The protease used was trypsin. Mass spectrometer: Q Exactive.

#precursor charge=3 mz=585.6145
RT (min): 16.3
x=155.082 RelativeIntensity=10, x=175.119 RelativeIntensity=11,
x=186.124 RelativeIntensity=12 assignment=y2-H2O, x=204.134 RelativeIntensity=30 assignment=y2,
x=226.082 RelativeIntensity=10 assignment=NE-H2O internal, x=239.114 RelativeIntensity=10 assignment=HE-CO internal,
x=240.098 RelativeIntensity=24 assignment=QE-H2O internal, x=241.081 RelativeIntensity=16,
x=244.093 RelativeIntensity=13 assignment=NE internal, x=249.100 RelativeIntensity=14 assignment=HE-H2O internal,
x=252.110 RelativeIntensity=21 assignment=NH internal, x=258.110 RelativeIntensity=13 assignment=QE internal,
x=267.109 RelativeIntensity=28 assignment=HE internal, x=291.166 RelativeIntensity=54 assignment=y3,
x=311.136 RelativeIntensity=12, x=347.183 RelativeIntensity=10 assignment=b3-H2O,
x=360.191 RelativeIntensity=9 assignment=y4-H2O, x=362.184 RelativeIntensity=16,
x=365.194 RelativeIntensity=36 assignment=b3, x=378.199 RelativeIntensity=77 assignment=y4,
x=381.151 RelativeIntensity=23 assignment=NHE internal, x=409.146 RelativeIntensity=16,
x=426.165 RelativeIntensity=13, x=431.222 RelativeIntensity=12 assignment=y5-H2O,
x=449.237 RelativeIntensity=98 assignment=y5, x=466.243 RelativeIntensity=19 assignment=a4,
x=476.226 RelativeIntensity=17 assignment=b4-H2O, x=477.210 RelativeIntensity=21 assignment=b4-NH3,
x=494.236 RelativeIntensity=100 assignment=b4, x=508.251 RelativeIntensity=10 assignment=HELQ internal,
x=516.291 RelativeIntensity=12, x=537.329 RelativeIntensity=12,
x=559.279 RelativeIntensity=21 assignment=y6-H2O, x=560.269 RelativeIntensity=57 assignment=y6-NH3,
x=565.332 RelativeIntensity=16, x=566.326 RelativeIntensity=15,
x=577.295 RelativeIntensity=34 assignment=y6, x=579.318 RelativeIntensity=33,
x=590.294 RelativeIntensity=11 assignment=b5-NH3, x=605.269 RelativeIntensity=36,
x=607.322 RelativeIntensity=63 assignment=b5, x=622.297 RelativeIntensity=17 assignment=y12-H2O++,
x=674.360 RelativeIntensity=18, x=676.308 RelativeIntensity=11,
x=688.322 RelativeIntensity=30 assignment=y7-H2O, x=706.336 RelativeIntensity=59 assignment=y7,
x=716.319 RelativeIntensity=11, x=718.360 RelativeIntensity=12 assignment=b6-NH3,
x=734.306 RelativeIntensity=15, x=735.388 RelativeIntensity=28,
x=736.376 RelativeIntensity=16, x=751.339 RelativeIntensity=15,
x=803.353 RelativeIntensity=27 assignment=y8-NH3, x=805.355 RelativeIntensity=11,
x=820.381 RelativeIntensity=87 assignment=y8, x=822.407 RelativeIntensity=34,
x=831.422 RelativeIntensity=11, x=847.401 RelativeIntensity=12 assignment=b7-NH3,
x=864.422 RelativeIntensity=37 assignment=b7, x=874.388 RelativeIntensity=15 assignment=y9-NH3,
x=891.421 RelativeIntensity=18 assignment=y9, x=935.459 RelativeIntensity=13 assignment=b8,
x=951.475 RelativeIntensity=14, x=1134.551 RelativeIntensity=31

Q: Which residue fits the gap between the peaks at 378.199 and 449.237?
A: Here the gap is 71.038, a match for alanine (A) with its residue mass of 71.037.

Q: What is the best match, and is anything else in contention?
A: LNHELQEANEQASSGK, confident

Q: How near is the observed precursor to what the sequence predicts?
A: Error -0.8 ppm vs. calculated m/z 585.6150.